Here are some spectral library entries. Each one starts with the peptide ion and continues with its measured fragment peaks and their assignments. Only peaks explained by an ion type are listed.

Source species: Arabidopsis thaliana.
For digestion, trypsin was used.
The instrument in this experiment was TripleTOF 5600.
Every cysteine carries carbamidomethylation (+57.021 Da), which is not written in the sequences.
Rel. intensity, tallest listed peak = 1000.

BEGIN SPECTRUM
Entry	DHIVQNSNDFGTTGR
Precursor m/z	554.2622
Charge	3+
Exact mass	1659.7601
mz  RA  Annotation
110.072  198  imm H
120.082  204  imm F
175.120  96  y1
225.099  144  a2
253.093  670  b2
333.187  162  y3
366.179  614  b3
434.235  171  y4
465.246  315  b4
473.248  156  y5-H2O
491.257  1000  y5
593.302  261  b5
620.318  102  y6-H2O
638.326  481  y6
707.344  205  b6
735.337  106  y7-H2O
753.352  319  y7
776.366  109  b7-H2O
794.394  107  b7
849.394  42  y8-H2O
850.379  73  y8-NH3
867.397  231  y8
891.382  36  b8-NH3
908.422  72  b8
937.404  36  y9-NH3
954.433  36  y9
1006.428  84  b9-NH3
1023.443  201  b9
1068.459  48  y10
END SPECTRUM
How sure: secure

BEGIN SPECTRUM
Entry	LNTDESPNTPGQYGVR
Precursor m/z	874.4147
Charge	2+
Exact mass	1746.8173
mz  RA  Annotation
216.100  47  internal NT
228.135  59  b2
329.187  35  b3
331.211  117  y3
332.110  31  internal DES
427.184  47  b4-NH3
444.217  43  b4
494.271  91  y4
573.248  122  b5
642.267  94  b6-H2O
643.253  72  b6-NH3
660.283  122  b6
760.856  47  y14²⁺
776.405  665  y7
954.421  67  b9-H2O
955.381  71  b9-NH3
972.442  130  b9
991.489  78  y9
1070.539  67  y10-H2O
1071.522  71  y10-NH3
1088.548  1000  y10
1158.560  47  y11-NH3
1175.578  528  y11
1254.571  59  b12
1286.607  59  y12-H2O
1304.628  138  y12
1419.665  79  y13
1520.688  110  y14
1573.682  25  b15
END SPECTRUM
How sure: secure